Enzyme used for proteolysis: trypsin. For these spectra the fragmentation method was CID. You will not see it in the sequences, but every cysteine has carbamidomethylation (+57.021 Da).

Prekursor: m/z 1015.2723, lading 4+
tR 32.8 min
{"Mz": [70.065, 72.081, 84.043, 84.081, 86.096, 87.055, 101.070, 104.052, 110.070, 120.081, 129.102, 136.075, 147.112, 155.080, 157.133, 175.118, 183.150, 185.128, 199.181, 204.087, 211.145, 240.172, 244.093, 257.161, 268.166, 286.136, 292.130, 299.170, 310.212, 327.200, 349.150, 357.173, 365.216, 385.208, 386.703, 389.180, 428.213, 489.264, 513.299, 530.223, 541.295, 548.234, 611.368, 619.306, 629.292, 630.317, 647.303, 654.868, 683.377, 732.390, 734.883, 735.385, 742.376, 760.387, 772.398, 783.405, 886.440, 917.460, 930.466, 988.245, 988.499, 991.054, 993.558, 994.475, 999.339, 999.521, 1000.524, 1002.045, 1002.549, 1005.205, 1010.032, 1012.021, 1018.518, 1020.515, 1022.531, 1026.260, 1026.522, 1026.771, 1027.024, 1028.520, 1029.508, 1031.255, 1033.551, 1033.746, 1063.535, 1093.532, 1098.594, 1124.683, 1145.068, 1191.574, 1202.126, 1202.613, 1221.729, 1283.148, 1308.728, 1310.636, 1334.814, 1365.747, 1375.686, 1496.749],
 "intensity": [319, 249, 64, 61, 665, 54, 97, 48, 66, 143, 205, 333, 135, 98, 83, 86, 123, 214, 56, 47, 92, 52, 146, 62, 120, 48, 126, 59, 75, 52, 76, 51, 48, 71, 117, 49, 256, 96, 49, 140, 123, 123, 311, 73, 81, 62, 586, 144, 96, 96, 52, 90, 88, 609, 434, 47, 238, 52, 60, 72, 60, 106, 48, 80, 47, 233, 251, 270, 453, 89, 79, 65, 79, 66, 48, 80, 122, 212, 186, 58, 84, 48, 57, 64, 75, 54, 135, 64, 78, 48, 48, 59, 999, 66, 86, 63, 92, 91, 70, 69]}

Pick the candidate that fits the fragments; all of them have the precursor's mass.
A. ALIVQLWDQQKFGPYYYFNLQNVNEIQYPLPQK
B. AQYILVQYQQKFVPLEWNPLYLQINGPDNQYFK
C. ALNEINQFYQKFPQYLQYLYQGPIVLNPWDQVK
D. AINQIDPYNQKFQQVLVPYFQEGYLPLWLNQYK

It is C, ALNEINQFYQKFPQYLQYLYQGPIVLNPWDQVK. Ion types: b and y; matched: 2 for A, 1 for B, 23 for C and 5 for D.

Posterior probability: 0.99
Peak labels: {"147.112": "y1", "489.264": "y4", "772.398": "y6", "386.703": "y6 2+", "886.440": "y7", "999.521": "y8", "1098.594": "y9", "1308.728": "y11", "654.868": "y11 2+", "1365.747": "y12", "683.377": "y12 2+", "185.128": "b2", "299.170": "b3", "428.213": "b4", "541.295": "b5", "783.405": "b7", "930.466": "b8", "1093.532": "b9", "1496.749": "b12", "1063.535": "b17 2+", "1145.068": "b18 2+", "1283.148": "b20 2+", "1375.686": "b22 2+", "129.102": "y1-H2O", "1022.531": "y17-NH3 2+", "157.133": "a2", "513.299": "a5", "268.166": "internal GPI", "310.212": "internal PIV", "327.200": "internal VLN", "349.150": "internal YQG", "357.173": "internal LNE", "389.180": "internal PQY", "70.065": "imm. P", "72.081": "imm. V", "84.043": "imm. E-H2O", "84.081": "imm. K-NH3", "86.096": "imm. L/I", "87.055": "imm. N", "101.070": "imm. Q", "120.081": "imm. F", "136.075": "imm. Y", "1000.524": "y8 13C"}